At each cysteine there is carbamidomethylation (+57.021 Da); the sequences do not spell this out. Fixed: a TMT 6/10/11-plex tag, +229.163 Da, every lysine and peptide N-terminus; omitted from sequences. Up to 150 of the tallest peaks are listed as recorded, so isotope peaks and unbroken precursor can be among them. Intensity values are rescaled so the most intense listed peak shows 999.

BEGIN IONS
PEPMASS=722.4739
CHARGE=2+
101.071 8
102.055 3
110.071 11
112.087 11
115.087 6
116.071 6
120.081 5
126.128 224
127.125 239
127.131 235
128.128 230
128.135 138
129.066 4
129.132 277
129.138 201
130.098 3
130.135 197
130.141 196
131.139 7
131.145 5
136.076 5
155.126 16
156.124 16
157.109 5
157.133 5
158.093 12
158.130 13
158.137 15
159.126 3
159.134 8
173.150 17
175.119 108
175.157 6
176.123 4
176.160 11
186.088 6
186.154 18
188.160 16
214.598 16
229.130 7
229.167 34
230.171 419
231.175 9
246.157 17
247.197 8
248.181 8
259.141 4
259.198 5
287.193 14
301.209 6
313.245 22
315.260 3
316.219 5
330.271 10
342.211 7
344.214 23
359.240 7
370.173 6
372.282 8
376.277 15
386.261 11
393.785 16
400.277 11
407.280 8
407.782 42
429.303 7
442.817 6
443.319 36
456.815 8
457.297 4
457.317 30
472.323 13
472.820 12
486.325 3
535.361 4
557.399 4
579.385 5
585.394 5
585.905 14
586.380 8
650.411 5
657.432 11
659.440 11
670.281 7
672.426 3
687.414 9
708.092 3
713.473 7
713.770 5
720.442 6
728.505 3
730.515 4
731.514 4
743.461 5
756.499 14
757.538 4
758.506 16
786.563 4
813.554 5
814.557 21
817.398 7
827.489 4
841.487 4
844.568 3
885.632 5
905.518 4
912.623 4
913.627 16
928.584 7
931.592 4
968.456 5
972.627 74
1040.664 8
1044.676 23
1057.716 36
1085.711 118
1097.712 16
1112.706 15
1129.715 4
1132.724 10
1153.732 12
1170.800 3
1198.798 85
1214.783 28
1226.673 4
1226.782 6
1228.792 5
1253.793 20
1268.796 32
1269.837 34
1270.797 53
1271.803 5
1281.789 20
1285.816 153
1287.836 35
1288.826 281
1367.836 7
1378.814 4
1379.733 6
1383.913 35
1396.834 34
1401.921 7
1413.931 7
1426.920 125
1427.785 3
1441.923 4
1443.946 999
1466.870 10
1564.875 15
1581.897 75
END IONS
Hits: {"GLKSQLIAR": "99%"}
Formula: C59[13C]8H120N16[15N]2O16
Calculated mass: 1442.9339 Da
Mass error: -0.4 ppm
Matched intensity: 69%
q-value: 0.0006
Species: Homo sapiens
Order not fixed by the main ion series: none
Assigned peaks: precursor at 1443.946, tag ion at 230.171, reporter at 129.132, reporter at 127.125, reporter at 127.131, reporter at 128.128, reporter at 126.128, reporter at 129.138, reporter at 130.135, reporter at 130.141, reporter at 128.135, b6 at 1085.711, y1 at 175.119, b7 at 1198.798, b5 at 972.627, a6 at 1057.716, b8 at 1269.837, y6++ at 344.214, y7 at 1044.676, y2 at 246.157, b1 at 287.193, y4 at 472.323, y1-NH3 at 158.093, immonium R-NH3 at 112.087, b2 at 400.277, y6 at 687.414, tag ion isotope at 231.175, immonium Q at 101.071, a2 at 372.282, precursor-H2O++ at 713.473, y3 at 359.240, y3-NH3 at 342.211, y2-NH3 at 229.130, reporter at 131.139, reporter at 131.145, a1 at 259.198, y1-H2O at 157.109, y8++ at 579.385, b3 at 757.538, y1 isotope at 176.123, b4 at 844.568, a7 at 1170.800

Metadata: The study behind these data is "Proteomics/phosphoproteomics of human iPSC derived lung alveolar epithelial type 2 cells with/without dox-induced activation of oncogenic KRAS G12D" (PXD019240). The sample derives from Homo sapiens. Sample details: strain: iPSC line with NKX2-1 GFP and SFTPC tdTomato reporters; material: iPSC-derived alveolar epithelial type 2 cells; genotype: doxycycline-inducible KRAS G12D in AAVS1; extract: whole proteome; tmt mix: doxycycline vs vehicle. The peptides result from digestion with trypsin. MS used: Q Exactive HF-X. Where isotope peaks gave a fragment's charge, it was converted to its singly charged m/z.